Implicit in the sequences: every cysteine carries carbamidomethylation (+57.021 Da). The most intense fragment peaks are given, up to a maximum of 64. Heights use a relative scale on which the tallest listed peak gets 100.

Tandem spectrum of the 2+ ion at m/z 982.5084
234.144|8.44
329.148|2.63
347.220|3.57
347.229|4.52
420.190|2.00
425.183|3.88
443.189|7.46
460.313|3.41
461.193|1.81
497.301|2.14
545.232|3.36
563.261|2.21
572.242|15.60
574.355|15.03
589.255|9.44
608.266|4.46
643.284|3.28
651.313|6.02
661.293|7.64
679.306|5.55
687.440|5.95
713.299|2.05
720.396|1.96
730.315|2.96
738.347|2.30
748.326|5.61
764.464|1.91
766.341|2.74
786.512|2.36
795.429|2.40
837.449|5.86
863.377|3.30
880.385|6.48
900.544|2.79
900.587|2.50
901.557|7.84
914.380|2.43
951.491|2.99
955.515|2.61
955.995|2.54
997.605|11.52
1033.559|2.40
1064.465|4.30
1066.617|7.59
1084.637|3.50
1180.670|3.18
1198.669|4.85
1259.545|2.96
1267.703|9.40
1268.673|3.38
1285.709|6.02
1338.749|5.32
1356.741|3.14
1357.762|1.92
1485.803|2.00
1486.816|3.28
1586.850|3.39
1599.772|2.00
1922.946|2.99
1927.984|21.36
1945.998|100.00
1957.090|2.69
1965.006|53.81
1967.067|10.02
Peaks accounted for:
234.14	y2
347.23	y3
420.19	FASN internal
443.19	b6-H2O
460.31	y4
461.19	b6
574.36	y5
608.27	b7
651.31	a8
661.29	b8-H2O
679.31	b8
687.44	y6
738.35	a9
748.33	b9-H2O
766.34	b9
786.51	y7
837.45	y17-H2O++
880.39	b10
900.54	y9
997.61	y10
1064.47	b12
1066.62	y11-H2O
1084.64	y11
1180.67	y12-H2O
1198.67	y12
1267.70	y13-H2O
1268.67	y13-NH3
1285.71	y13
1338.75	y14-H2O
1356.74	y14
1485.80	y15-H2O
1486.82	y15-H2O isotope
1586.85	y16-H2O
1599.77	b18-H2O
ID: GGSASTFASNSPGGVINLISK, 50%; or GGSASTFASNSPGGVINLLSK, 50%
I/L variants: identical fragment masses.
Observed mass: 1963.002 Da

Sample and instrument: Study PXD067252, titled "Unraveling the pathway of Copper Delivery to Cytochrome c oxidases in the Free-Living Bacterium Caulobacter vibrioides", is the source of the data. The sample material stems from Caulobacter vibrioides NA1000. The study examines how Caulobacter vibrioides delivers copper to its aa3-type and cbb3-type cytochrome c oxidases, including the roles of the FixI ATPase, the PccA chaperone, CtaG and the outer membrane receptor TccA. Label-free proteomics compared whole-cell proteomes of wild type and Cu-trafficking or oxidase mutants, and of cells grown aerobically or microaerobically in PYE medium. Sample conditions: strain: NA1000; material: whole cells. Enzyme used for proteolysis: trypsin. The mass spectrometer was timsTOF Pro.